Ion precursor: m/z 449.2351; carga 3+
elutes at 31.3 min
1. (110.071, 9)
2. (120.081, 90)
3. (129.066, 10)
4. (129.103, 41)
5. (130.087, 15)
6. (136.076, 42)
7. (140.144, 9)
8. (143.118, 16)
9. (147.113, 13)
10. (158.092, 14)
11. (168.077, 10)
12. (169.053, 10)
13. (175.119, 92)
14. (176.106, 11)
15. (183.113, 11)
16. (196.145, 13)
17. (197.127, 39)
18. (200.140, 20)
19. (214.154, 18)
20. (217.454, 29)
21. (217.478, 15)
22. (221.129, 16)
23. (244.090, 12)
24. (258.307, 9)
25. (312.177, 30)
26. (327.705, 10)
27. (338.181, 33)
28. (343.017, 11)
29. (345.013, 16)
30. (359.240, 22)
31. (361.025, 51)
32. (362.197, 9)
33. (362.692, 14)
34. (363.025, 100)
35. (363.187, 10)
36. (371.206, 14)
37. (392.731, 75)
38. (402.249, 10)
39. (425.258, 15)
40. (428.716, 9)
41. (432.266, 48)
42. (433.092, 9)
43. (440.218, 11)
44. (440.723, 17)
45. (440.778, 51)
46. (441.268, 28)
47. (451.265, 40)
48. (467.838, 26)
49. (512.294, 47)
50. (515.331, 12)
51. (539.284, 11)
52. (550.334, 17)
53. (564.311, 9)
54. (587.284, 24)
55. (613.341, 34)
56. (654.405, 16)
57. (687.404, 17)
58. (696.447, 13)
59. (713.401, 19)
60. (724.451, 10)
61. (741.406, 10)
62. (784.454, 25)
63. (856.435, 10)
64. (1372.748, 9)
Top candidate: QLFTDQTSIHR, probability 99%
Modifications: none
Share of listed intensity explained: 31%
Backbone bonds with an ion: 7 of 10
Fragment assignments: 175.119 = y1, 120.081 = imm(F), 512.294 = y4, 613.341 = y5, 338.181 = internal SIH, 312.177 = y2, 587.284 = b5-H2O, 214.154 = a2, 425.258 = y3, 362.692 = y6-NH3^2+, 158.092 = y1-NH3, 371.206 = y6^2+, 741.406 = y6, 856.435 = y7, 110.071 = imm(H), 428.716 = y7^2+, 362.197 = y6-H2O^2+

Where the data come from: Source organism: Homo sapiens. Protein digestion was performed with trypsin. Note that the data were acquired on Q Exactive with HCD fragmentation.